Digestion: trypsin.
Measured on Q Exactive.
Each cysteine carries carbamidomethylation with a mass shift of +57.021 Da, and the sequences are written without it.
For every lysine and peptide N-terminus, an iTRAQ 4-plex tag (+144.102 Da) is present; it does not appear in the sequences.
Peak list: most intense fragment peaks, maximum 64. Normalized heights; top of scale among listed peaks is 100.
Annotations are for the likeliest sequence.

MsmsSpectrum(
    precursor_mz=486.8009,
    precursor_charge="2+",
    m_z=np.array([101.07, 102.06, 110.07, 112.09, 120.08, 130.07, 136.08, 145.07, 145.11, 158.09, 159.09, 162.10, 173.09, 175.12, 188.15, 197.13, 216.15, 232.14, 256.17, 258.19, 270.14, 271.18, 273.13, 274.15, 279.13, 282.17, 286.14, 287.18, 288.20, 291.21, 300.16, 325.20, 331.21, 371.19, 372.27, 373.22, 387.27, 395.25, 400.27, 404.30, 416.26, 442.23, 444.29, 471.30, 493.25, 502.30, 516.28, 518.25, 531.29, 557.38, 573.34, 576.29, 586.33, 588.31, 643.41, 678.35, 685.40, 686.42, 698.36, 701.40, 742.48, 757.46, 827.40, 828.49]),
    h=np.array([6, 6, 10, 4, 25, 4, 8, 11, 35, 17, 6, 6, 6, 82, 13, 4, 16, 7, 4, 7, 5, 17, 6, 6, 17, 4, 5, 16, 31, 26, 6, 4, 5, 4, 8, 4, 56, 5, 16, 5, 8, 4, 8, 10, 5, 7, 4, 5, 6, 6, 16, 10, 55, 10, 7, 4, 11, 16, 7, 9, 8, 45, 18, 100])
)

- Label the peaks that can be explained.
  175.12: y1 +R, 288.20: y2 +L, 387.27: y3 +V, 502.30: y4 +D, 573.34: y5 +A, 686.42: y6 +L, 757.46: y7 +A, 216.15: b1 +A, 287.18: b2 +A, 400.27: b3 +L, 471.30: b4 +A, 586.33: b5 +D, 685.40: b6 +V, 158.09: y1-NH3, 271.18: y2-NH3, 188.15: a1, 372.27: a3, 256.17: internal-ALA, 286.14: internal-ADV, 300.16: internal-LAD, 371.19: internal-ALAD, 112.09: R-NH3 immonium, 145.11: whole tag

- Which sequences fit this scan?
  AALADVLR (confidence 99%)

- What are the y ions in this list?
  y1, y2, y3, y4, y5, y6 and y7.